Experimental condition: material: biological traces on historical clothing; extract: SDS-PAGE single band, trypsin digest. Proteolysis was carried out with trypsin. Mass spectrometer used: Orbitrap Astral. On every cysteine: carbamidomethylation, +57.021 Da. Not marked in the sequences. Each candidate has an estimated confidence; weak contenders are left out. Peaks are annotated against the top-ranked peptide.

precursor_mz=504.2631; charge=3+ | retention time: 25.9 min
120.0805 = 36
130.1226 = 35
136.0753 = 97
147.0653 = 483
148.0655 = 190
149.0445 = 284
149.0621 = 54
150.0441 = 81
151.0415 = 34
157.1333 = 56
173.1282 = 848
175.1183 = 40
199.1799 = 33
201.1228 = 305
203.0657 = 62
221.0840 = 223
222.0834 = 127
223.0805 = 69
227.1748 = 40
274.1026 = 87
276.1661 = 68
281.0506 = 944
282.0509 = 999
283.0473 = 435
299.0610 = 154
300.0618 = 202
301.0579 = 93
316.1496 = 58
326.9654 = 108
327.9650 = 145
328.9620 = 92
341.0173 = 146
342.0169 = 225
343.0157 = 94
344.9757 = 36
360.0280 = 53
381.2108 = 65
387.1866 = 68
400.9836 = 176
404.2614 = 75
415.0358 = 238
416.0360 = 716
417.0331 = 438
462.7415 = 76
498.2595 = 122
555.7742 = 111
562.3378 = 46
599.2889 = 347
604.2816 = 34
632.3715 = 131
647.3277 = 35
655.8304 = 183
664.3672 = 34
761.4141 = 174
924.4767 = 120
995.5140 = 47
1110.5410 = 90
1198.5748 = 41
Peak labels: 175.1183 (y1 +R) | 276.1661 (y2 +T) | 404.2614 (y3 +K) | 632.3715 (y5 +EV) | 761.4141 (y6 +E) | 381.2108 (y6++) | 924.4767 (y7 +Y) | 462.7415 (y7++) | 995.5140 (y8 +A) | 498.2595 (y8++) | 1110.5410 (y9 +D) | 555.7742 (y9++) | 599.2889 (y10++ +S) | 655.8304 (y11++ +I) | 201.1228 (b2 +SL) | 173.1282 (a2) | 274.1026 (int(SDA)) | 316.1496 (int(ISD)) | 387.1866 (int(ISDA)) | 136.0753 (immonium Y)
Peptide: SLISDAYEEVKTR - possible or SLLSDAYEEVKTR - possible
Leucine and isoleucine cannot be told apart here.
Measured neutral mass: 1509.767 Da